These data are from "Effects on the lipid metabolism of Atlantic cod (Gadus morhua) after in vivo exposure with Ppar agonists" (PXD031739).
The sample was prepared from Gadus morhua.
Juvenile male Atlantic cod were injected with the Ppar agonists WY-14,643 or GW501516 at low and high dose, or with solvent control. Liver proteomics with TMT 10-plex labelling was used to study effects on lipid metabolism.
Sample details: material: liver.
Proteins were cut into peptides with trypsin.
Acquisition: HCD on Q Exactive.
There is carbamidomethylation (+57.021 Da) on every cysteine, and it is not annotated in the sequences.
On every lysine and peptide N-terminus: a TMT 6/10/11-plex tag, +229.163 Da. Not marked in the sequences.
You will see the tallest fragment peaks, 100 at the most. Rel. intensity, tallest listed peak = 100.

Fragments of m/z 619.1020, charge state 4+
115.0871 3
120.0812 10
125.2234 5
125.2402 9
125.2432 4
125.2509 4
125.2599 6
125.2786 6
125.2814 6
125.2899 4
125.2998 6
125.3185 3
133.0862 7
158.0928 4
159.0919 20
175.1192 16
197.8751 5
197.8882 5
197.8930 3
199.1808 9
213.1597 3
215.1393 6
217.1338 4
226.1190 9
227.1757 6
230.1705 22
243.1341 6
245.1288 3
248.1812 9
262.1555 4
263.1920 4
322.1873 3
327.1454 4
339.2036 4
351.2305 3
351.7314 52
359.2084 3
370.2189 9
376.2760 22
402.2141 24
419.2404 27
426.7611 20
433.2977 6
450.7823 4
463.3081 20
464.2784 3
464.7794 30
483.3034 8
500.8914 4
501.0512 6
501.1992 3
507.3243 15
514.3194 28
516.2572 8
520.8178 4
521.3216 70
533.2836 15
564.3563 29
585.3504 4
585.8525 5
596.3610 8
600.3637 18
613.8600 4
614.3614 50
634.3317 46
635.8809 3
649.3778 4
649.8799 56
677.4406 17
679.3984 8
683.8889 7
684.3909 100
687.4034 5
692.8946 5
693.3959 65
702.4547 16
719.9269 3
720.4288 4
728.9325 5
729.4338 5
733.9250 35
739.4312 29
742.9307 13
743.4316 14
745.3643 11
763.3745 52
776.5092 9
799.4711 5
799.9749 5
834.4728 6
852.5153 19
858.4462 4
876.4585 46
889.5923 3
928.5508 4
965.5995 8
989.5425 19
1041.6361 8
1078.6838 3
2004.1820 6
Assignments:
* 175.1192 = y1
* 322.1873 = y2
* 419.2404 = y3
* 533.2836 = y4
* 634.3317 = y5
* 763.3745 = y6
* 876.4585 = y7
* 989.5425 = y8
* 702.4547 = b2
* 351.7314 = b2++
* 928.5508 = b4
* 464.7794 = b4++
* 1041.6361 = b5
* 521.3216 = b5++
* 614.3614 = b6++
* 649.8799 = b7++
* 693.3959 = b8++
* 742.9307 = b9++
* 799.4711 = b10++
* 158.0928 = y1-NH3
* 402.2141 = y3-NH3
* 516.2572 = y4-NH3
* 745.3643 = y6-H2O
* 858.4462 = y7-H2O
* 684.3909 = b8-H2O++
* 733.9250 = b9-H2O++
* 199.1808 = internal-LL-CO
* 213.1597 = internal-VL
* 215.1393 = internal-EL-CO
* 217.1338 = internal-PF-CO
* 227.1757 = internal-LL
* 243.1341 = internal-EL
* 245.1288 = internal-PF
* 120.0812 = imm. F
* 159.0919 = imm. W
* 230.1705 = cleaved tag
* 743.4316 = b9++ 13C
* 799.9749 = b10++ 13C
Interpretation: KDPELWASVLLETNPFR - 99%
Mods: only the fixed ones | Theoretical neutral mass: 2472.3782 Da | Precursor error: +0.3 ppm | Bond coverage: 14 of 16 | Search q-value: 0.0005
Probable second peptide in the scan: QGVPQLLLVLTSK [z=3] - y1 376.2760, y2 463.3081, b3 514.3194, y3 564.3563, y4 677.4406, b5 739.4312, y5 776.5092, b6 852.5153, y6 889.5923, b7 965.5995, b8 1078.6838